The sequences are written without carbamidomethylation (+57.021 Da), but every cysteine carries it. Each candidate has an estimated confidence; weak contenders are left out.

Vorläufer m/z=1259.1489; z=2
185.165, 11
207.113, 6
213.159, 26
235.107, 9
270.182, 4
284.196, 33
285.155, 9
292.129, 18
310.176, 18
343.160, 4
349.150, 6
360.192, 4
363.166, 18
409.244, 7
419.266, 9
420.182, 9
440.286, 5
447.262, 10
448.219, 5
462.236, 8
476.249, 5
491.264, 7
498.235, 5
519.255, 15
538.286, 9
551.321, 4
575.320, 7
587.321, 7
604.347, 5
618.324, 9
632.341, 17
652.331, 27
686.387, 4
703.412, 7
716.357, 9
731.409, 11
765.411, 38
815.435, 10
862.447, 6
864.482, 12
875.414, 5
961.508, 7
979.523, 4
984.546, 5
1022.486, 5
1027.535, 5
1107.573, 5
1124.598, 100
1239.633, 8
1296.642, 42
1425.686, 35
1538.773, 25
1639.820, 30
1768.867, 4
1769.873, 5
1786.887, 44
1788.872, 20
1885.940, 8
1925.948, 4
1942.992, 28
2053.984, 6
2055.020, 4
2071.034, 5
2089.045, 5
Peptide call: IVAYQGVFTLEGDPYVLNEVYK
Est. probability: 99%
Mods: none
Chemical formula: C119H177N25O35
Theoretical neutral mass: 2516.2839 Da
Mass error: -0.3 ppm
Backbone bonds with an ion: 19 of 21
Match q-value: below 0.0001
Measured neutral mass: 2516.283 Da
Annotated peaks: 185.17: a2, 207.11: AY-CO internal, 213.16: b2, 235.11: AY internal, 284.20: b3, 285.16: QGV internal, 292.13: YQ internal, 310.18: y2, 343.16: NEV internal, 349.15: YQG internal, 360.19: PYV internal, 363.17: AYQ internal, 409.24: y3, 419.27: a4, 447.26: b4, 448.22: YQGV internal, 462.24: VAYQ internal, 538.29: y4, 575.32: b5, 587.32: PYVLN internal, 604.35: a6, 632.34: b6, 652.33: y5, 703.41: a7, 716.36: PYVLNE internal, 731.41: b7, 765.41: y6, 864.48: y7, 961.51: b9-H2O, 979.52: b9, 1027.54: y8, 1107.57: y9-NH3, 1124.60: y9, 1239.63: y10, 1296.64: y11, 1425.69: y12, 1538.77: y13, 1639.82: y14, 1768.87: y15-H2O, 1769.87: y15-NH3, 1786.89: y15, 1885.94: y16, 1925.95: y17-NH3, 1942.99: y17, 2071.03: y18

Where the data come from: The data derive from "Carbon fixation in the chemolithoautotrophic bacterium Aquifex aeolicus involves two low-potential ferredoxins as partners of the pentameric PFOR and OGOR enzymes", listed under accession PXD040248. Biological source: Aquifex aeolicus. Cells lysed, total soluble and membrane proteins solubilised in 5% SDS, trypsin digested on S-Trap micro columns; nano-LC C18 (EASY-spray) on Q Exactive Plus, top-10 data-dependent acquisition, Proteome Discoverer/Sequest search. The sample: strain: VF5; material: cells; medium: SME mineral medium with thiosulfate under H2/CO2; time: late exponential phase; extract: total protein extract (5% SDS), S-Trap digestion. The protein sample was treated with trypsin for digestion. These are HCD spectra.